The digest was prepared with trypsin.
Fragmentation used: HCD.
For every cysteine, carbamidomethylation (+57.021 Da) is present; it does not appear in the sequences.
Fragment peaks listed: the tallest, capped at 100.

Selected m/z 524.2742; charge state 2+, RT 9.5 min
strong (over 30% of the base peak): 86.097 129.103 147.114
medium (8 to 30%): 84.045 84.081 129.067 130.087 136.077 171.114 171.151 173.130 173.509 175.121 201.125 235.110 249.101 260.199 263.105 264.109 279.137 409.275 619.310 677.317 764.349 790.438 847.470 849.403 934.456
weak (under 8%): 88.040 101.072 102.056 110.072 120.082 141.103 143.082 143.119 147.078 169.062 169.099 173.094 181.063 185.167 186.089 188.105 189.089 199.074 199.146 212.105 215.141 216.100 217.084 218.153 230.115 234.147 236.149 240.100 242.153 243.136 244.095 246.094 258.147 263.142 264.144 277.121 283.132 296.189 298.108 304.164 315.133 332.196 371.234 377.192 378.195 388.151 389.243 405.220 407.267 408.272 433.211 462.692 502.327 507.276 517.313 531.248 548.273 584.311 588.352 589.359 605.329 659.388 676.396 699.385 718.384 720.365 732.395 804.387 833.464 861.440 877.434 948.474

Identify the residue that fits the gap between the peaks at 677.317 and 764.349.
The separation is 87.032, consistent with serine (S) at residue mass 87.032.

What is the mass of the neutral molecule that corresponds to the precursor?
1046.534 Da [(m/z − 1.00728) × 2].

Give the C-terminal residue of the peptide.
That is lysine (K).

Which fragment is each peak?
147.11 y1 +K, 218.15 y2 +A, 332.20 y3 +N, 548.27 y5 +SE, 677.32 y6 +E, 764.35 y7 +S, 877.43 y8 +L, 934.46 y9 +G, 171.11 b2 +IG, 371.23 b4 +LS, 129.10 y1-H2O, 130.09 y1-NH3, 201.13 y2-NH3, 531.25 y5-NH3, 143.12 a2, 258.15 internal GLS, 315.13 internal ENA, 84.05 imm E-H2O, 84.08 imm K-NH3, 86.10 imm L/I, 102.06 imm E

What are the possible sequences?
#1 IGLSESENAK [99%]

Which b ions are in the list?
b2 and b4.